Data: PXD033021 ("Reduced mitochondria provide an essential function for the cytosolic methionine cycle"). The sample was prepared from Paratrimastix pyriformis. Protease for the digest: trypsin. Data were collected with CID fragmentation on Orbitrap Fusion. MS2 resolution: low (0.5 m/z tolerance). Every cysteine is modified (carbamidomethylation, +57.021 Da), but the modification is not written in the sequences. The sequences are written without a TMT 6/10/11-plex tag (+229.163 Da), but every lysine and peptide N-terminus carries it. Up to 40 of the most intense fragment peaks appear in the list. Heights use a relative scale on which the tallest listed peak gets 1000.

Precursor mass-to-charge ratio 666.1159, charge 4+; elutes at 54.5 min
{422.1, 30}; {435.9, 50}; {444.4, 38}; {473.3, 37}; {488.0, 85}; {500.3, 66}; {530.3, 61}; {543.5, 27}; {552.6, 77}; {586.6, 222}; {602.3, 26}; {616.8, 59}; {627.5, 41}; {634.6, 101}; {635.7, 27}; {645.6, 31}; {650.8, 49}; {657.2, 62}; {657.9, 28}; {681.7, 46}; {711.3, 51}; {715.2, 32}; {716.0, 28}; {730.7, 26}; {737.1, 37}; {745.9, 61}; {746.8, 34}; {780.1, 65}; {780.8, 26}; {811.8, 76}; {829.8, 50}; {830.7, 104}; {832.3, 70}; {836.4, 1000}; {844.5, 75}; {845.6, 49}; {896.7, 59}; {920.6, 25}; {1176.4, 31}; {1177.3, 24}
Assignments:
y2: 473.3
y3: 530.3
y5++: 488.0
y8++: 681.7
y9++: 745.9
y12++: 896.7
b7++: 586.6
b8++: 650.8
b10++: 780.1
b11++: 844.5
b2-NH3: 627.5
b11-NH3++: 836.4
Possible identities:
1. KGPEEGDEEEESKGPK (99%)
PTMs: only the fixed ones
Molecular formula: C103[13C]16H193N23[15N]4O40
Monoisotopic mass: 2660.4316 Da
Precursor mass error: +1.1 ppm
Share of listed intensity explained: 58%
Backbone bonds with an ion: 7 of 15
Protein: Histidine ammonia-lyase (PAPYR_117, A0ABQ8UWS1)
Taxon: Paratrimastix pyriformis
Neutral mass: 2660.434 Da